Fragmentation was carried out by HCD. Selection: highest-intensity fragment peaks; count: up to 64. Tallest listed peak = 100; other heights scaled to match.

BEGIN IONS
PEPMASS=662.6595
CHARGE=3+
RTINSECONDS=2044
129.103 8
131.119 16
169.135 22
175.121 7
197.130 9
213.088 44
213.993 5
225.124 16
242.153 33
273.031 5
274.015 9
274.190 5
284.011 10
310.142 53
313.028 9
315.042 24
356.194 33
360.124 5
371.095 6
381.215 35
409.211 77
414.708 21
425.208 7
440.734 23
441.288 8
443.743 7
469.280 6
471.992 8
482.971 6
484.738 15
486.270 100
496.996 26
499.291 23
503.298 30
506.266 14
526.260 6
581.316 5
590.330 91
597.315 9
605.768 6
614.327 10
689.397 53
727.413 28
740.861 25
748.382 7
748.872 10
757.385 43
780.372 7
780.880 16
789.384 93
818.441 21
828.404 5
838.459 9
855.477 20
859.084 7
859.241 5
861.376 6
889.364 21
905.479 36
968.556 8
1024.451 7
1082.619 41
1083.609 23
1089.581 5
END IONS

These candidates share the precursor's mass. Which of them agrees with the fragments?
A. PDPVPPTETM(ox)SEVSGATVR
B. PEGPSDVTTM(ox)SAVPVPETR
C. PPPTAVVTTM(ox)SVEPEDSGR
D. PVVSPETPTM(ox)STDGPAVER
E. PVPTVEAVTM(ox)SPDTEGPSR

PDPVPPTETM(ox)SEVSGATVR, labeled A.

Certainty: very high, 99%
Peak labels: y5-NH3 at 486.270; y15++ at 789.384; y6 at 590.330; b4 at 409.211; y7 at 689.397; b3 at 310.142; b2 at 213.088; y15-CH4SO++ at 757.385; y9 at 905.479; a4 at 381.215; y5 at 503.298; y14++ at 740.861; int. PV-CO at 169.135; y8 at 818.441; y15-NH3++ at 780.880; b5 at 506.266; int. PV at 197.130; y15-H2O++ at 780.372; y1 at 175.121; int. PPTE at 425.208; y2 at 274.190